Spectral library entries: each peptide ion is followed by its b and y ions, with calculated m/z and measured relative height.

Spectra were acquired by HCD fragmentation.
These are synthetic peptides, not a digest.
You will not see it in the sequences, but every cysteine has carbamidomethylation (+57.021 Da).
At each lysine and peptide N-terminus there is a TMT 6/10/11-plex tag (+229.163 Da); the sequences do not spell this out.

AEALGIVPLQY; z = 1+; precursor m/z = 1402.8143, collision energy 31
(301.21 3) = b1, (310.14 3) = y2,
(430.25 9) = b2, (501.29 17) = b3,
(520.28 7) = y4, (614.37 24) = b4,
(619.34 4) = y5, (671.39 61) = b5,
(784.48 100) = b6, (883.55 95) = b7,
(1093.68 5) = b9, (1221.74 8) = b10

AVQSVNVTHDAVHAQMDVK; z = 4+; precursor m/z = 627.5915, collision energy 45
(301.21 50) = b1, (376.28 100) = y1,
(400.28 70) = b2, (475.34 60) = y2,
(528.33 65) = b3, (583.33 4) = b9(2+),
(590.37 27) = y3, (615.37 69) = b4,
(640.84 24) = b10(2+), (676.36 12) = b11(2+),
(714.43 28) = b5, (721.41 22) = y4,
(725.90 5) = b12(2+), (828.48 37) = b6,
(849.47 10) = y5, (920.51 15) = y6,
(927.55 9) = b7, (1028.59 6) = b8,
(1057.57 6) = y7

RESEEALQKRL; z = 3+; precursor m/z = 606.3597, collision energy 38
(258.16 3) = b2(2+), (288.20 5) = y2,
(323.23 5) = y3(2+), (366.20 8) = b4(2+),
(386.27 23) = b1, (387.26 8) = y4(2+),
(430.72 21) = b5(2+), (443.81 5) = y5(2+),
(466.24 21) = b6(2+), (479.32 100) = y6(2+),
(515.31 5) = b2, (522.78 13) = b7(2+),
(543.85 54) = y7(2+), (586.81 10) = b8(2+),
(608.37 8) = y8(2+), (651.88 26) = y9(2+),
(716.40 33) = y10(2+), (731.39 18) = b4,
(765.44 23) = b9(2+), (860.43 28) = b5,
(931.47 3) = b6, (957.64 3) = y6

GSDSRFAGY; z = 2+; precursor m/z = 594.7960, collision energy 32
(182.08 11) = y1, (239.10 13) = y2,
(287.19 2) = b1, (310.14 2) = y3,
(366.70 16) = b5(2+), (374.22 2) = b2,
(440.23 3) = b6(2+), (457.21 1) = y4,
(475.75 4) = b7(2+), (489.25 88) = b3,
(504.26 8) = b8(2+), (576.28 4) = b4,
(700.34 100) = y6, (902.40 3) = y8

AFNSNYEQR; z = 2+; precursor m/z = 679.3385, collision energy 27
(175.12 31) = y1, (301.21 27) = b1,
(303.18 100) = y2, (432.22 3) = y3,
(448.28 14) = b2, (562.32 10) = b3,
(595.28 3) = y4, (649.35 8) = b4,
(709.33 4) = y5, (763.39 19) = b5,
(796.36 7) = y6, (910.40 12) = y7,
(926.46 19) = b6, (1055.50 79) = b7,
(1057.47 23) = y8, (1183.56 18) = b8

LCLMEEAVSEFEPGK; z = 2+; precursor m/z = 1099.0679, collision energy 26
(343.25 8) = b1, (376.28 8) = y1,
(530.35 100) = y3, (616.37 8) = b3,
(659.39 14) = y4, (747.41 10) = b4,
(806.46 17) = y5, (876.45 17) = b5,
(935.50 10) = y6, (1005.49 19) = b6,
(1022.54 44) = y7, (1076.53 26) = b7,
(1121.60 17) = y8, (1175.60 41) = b8,
(1192.64 11) = y9, (1262.63 11) = b9,
(1321.68 11) = y10, (1391.67 15) = b10,
(1450.73 12) = y11, (1538.74 16) = b11,
(1667.79 52) = b12, (1854.88 8) = y14

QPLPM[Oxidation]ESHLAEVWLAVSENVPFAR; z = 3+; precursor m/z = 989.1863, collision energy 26
(175.12 10) = y1, (358.23 12) = b1,
(490.28 49) = y4, (583.30 25) = b8(2+),
(639.84 22) = b9(2+), (675.36 27) = b10(2+),
(694.87 7) = y12(2+), (703.39 14) = y6,
(739.88 64) = b11(2+), (789.41 100) = b12(2+),
(832.43 16) = y7, (882.45 53) = b13(2+),
(919.46 42) = y8, (939.00 63) = b14(2+),
(974.51 52) = b15(2+), (1018.53 31) = y9,
(1024.05 25) = b16(2+), (1067.56 13) = b17(2+),
(1089.57 49) = y10, (1189.11 10) = b19(2+),
(1202.65 21) = y11, (1238.64 24) = b20(2+),
(1388.73 22) = y12, (1487.80 10) = y13

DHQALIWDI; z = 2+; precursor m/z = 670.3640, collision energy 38
(132.10 1) = y1, (247.13 2) = y2,
(341.18 100) = b4(2+), (345.20 4) = b1,
(397.72 23) = b5(2+), (433.21 2) = y3,
(454.26 3) = b6(2+), (482.26 11) = b2,
(604.82 1) = b8(2+), (610.31 10) = b3,
(681.35 21) = b4, (794.44 21) = b5,
(907.52 7) = b6